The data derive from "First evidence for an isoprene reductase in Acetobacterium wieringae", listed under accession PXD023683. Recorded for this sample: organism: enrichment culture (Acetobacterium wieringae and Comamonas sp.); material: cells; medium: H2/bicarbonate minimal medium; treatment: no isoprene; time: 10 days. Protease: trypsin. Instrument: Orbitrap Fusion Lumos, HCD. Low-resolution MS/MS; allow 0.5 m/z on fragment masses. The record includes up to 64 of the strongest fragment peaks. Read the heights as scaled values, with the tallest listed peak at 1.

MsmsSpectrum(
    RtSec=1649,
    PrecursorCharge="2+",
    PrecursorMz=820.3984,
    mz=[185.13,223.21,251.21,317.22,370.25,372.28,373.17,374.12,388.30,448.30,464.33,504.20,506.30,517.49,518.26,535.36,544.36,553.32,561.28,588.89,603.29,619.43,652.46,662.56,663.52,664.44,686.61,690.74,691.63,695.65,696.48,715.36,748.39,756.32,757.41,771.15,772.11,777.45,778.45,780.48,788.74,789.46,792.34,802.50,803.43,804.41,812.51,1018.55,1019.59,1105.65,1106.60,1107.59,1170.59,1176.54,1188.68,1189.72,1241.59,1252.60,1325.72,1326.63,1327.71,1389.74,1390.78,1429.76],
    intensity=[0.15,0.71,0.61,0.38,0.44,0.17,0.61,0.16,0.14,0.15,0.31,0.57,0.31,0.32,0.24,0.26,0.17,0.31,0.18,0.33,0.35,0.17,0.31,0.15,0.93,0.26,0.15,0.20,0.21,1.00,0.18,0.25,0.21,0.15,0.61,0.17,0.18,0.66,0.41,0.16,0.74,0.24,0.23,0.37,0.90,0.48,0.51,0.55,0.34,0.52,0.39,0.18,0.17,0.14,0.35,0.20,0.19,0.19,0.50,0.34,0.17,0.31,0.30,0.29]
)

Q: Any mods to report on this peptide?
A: Yes, report oxidation on M4.

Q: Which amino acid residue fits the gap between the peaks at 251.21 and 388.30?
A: The gap amounts to 137.09; the matching residue is histidine (H) at residue mass 137.06.

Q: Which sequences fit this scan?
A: {"HIHM[Oxidation]SPEEGAAFGLK": 0.99}

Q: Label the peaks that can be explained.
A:
a2	223.21
b2	251.21
y3	317.22
b3-H2O	370.25
b3	388.30
y4	464.33
b4 or y5	535.36
y11-H2O(2+) or b10-H2O(2+)	544.36
y11(2+) or b10(2+)	553.32
b11(2+)	588.89
b12(2+)	662.56
y7	663.52
y7 iso1	664.44
y13-H2O(2+)	686.61
y13(2+)	695.65
y8	792.34
y10	1018.55
y10 iso1	1019.59
y11	1105.65
y11 iso1	1106.60
b11	1176.54
y12	1252.60
y13	1389.74
y13 iso1	1390.78

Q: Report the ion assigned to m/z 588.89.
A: m/z 588.89 is labelled b11(2+), which refers to the first 11 residues (HIHMSPEEGAA), charge 2+.

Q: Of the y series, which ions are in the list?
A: y3, y4, y7, y8, y10, y11, y12 and y13.

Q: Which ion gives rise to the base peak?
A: m/z 695.65, ion y13(2+), the last 13 residues (HMSPEEGAAFGLK), charge 2+.